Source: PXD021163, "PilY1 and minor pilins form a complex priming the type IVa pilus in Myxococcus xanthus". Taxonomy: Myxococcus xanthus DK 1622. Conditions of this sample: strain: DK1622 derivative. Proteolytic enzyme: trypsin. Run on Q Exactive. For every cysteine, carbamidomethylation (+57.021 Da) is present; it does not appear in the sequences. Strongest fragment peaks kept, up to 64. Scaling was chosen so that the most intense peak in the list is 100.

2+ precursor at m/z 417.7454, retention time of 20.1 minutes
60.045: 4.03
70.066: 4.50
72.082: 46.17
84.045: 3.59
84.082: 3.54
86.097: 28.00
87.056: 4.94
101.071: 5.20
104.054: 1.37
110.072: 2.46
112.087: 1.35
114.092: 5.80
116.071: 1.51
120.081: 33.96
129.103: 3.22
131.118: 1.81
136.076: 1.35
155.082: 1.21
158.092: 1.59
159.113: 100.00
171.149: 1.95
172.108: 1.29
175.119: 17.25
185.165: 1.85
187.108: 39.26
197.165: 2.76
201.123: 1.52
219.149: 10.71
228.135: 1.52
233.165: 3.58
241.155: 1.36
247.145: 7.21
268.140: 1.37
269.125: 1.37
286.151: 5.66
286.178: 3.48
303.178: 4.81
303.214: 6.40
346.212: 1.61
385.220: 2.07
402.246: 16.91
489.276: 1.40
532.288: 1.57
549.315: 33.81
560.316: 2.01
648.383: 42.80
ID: SVVFVQR (secure)
Modifications: none; Chemical formula: C38H63N11O10; Mass error: +0.4 ppm; Share of listed intensity explained: 82%; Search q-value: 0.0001; Source protein: Lipoprotein (MXAN_0283, Q1DFL0); Neutral mass: 833.476 Da; Order not fixed by the main ion series: S1-V2
Assigned peaks:
| m/z | ion |
|---|---|
| 159.113 | a2 |
| 72.082 | imm(V) |
| 648.383 | y5 |
| 187.108 | b2 |
| 120.081 | imm(F) |
| 549.315 | y4 |
| 175.119 | y1 |
| 402.246 | y3 |
| 219.149 | int(VF-CO) |
| 247.145 | int(VF) |
| 286.151 | y2-NH3 |
| 101.071 | imm(Q) |
| 303.178 | y2 |
| 60.045 | a1 |
| 84.045 | imm(Q-NH3) |
| 286.178 | b3 |
| 385.220 | y3-NH3 |
| 346.212 | int(VVF) |
| 158.092 | y1-NH3 |
| 532.288 | y4-NH3 |
| 228.135 | int(VQ) |
| 112.087 | imm(R-NH3) |